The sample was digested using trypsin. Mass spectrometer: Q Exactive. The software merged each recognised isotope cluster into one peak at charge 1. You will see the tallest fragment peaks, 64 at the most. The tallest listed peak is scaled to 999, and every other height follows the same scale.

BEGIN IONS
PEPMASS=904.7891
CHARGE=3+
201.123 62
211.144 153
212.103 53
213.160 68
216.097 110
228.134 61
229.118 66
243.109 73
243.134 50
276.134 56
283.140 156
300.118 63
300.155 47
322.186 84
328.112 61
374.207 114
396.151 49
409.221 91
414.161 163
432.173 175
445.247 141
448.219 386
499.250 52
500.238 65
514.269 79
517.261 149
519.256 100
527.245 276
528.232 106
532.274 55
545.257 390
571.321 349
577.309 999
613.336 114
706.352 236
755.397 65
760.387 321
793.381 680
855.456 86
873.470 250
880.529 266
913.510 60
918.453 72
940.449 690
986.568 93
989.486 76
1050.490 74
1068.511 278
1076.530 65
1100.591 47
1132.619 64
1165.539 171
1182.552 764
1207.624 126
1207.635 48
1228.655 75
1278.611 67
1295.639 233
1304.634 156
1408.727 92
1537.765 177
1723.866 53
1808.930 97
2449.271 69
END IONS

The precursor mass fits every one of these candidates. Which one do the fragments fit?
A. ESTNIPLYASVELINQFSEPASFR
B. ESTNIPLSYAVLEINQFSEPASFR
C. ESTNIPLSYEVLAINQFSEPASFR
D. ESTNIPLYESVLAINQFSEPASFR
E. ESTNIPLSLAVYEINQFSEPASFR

Best fit: A
Matches among the b and y ions: 19 for A, 14 for B, 12 for C, 13 for D and 12 for E.

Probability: 99%
Ion assignments: internal-VE-CO (201.123), internal-IP (211.144), internal-TN (216.097), internal-NI (228.134), internal-VE (229.118), internal-NQ (243.109), internal-EL (243.134), internal-QF (276.134), b3-H2O (300.118), y2 (322.186), internal-PLY (374.207), y3 (409.221), b4-H2O (414.161), b4 (432.173), internal-PLYA (445.247), a5 (517.261), b5-H2O (527.245), b5-NH3 (528.232), internal-PLYAS (532.274), b5 (545.257), y5 (577.309), y6 (706.352), b7 (755.397), y13-H2O++ (760.387), y7 (793.381), b8 (918.453), y8 (940.449), b9 (989.486), y9-H2O (1050.490), y9 (1068.511), b10 (1076.530), y10-NH3 (1165.539), y10 (1182.552), y11-NH3 (1278.611), y11 (1295.639), b12 (1304.634), y12 (1408.727), y13 (1537.765), y15 (1723.866)